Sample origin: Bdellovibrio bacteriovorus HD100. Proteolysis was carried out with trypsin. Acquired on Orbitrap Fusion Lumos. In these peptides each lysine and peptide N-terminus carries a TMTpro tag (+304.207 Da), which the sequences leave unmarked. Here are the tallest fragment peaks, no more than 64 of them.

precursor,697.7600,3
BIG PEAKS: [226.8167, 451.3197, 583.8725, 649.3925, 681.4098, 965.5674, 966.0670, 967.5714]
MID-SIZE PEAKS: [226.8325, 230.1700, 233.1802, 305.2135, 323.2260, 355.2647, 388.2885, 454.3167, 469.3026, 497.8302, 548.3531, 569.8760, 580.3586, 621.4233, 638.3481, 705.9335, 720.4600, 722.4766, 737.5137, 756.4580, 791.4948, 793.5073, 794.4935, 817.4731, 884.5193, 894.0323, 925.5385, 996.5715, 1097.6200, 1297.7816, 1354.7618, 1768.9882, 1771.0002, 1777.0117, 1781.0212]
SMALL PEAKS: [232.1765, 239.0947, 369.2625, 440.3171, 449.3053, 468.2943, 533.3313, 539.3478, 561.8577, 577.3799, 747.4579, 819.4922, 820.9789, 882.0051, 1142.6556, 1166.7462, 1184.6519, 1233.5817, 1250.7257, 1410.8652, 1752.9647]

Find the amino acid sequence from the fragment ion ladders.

The neutral mass calculated from the precursor m/z 697.7600 and charge 3+ is 2090.258 Da.

y ladder, read from the C-terminal end, beginning with water plus a proton (19.018):
y1 451.3197: +432.3019 = K(+304.21)
y2 580.3586: +129.0389 = E
y3 681.4098: +101.0512 = T
y4 794.4935: +113.0837 = L/I
y5 925.5385: +131.0450 = M
y6 996.5715: +71.0330 = A
y7 1097.6200: +101.0485 = T
y8 1184.6519: +87.0319 = S
y10 1354.7618: +170.1099 = a gap, perhaps A + V, or G + L/I
Last y -> MH+ (whole peptide): 736.50 = K(+304.21) with the terminal +304.21

From a start of one proton (1.007), the b ions read from the N-terminal end:
b1 737.5137: +736.5064 = K(+304.21) with the terminal +304.21
b? 1166.7462: +429.2325 = an unread stretch
b? 1297.7816: +131.0354 = M
b? 1410.8652: +113.0836 = L/I
Gap from the last b ion to MH+ - H2O: 662.39 = an unread stretch

Sequence with mass gaps: K{170.1099}STAMLTEK. L = Leu or Ile.

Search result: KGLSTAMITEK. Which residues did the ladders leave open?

- GL: calculated 170.106, observed 170.1099
The whole peptide comes to 2090.259 Da, against 2090.258 measured.

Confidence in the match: almost certain, 99%
Peak assignments:
451.3197 y1 +K
580.3586 y2 +E
681.4098 y3 +T
794.4935 y4 +I
925.5385 y5 +M
996.5715 y6 +A
1097.6200 y7 +T
1184.6519 y8 +S
1354.7618 y10 +GL
737.5137 b1 +K
369.2625 b1²⁺
454.3167 b3²⁺ +GL
497.8302 b4²⁺ +S
548.3531 b5²⁺ +T
1166.7462 b6 +A
583.8725 b6²⁺
1297.7816 b7 +M
649.3925 b7²⁺
1410.8652 b8 +I
705.9335 b8²⁺
756.4580 b9²⁺ +T
820.9789 b10²⁺ +E
539.3478 b5-H2O²⁺
747.4579 b9-H2O²⁺
305.2135 intact tag